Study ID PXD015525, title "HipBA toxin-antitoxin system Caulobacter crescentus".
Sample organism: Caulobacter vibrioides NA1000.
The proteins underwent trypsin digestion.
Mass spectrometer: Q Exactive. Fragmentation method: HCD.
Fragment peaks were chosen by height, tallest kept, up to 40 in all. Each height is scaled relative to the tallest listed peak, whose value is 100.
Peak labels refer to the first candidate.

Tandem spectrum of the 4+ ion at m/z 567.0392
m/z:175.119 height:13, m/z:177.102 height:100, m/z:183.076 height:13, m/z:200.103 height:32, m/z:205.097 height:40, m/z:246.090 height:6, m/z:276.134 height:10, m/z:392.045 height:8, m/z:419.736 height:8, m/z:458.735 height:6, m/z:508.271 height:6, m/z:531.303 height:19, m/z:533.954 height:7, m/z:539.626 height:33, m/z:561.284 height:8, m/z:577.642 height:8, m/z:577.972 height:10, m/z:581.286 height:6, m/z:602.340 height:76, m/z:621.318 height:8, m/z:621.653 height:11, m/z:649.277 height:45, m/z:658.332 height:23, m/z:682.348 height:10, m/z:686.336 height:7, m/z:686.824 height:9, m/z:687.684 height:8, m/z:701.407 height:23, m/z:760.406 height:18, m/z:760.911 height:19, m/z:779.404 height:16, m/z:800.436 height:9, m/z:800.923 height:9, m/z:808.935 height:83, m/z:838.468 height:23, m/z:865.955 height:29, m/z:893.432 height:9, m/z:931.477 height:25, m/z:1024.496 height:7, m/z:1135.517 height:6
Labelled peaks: 175.119 y1 | 531.303 y4 | 602.340 y5 | 701.407 y6 | 838.468 y7 | 419.736 y7++ | 760.406 y13++ | 808.935 y14++ | 539.626 y14+++ | 865.955 y15++ | 577.642 y15+++ | 931.477 y16++ | 687.684 y18+++ | 205.097 b2 | 276.134 b3 | 649.277 b6 | 177.102 a2 | 200.103 internal AQ | 246.090 internal MN | 682.348 internal PIREAD | 577.972 y15+++ 13C | 760.911 y13++ 13C
Putative IDs:
#1 GFAQMNPPIREADHVAGIWR, 0.99
Modified residues: none
Formula: C101H153N31O27S
Monoisotopic mass: 2264.1273 Da
Precursor error: +0.2 ppm
Intensity explained: 79%
Backbone bonds with an ion: 11 of 19
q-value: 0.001
From protein: Dihydroorotase (CCNA_00392, A0A0H3C5S1)
Protein positions: 273-292
Species: Caulobacter vibrioides
Observed mass: 2264.128 Da
Order taken from the database: G1-F2, P8-D13, G17-W19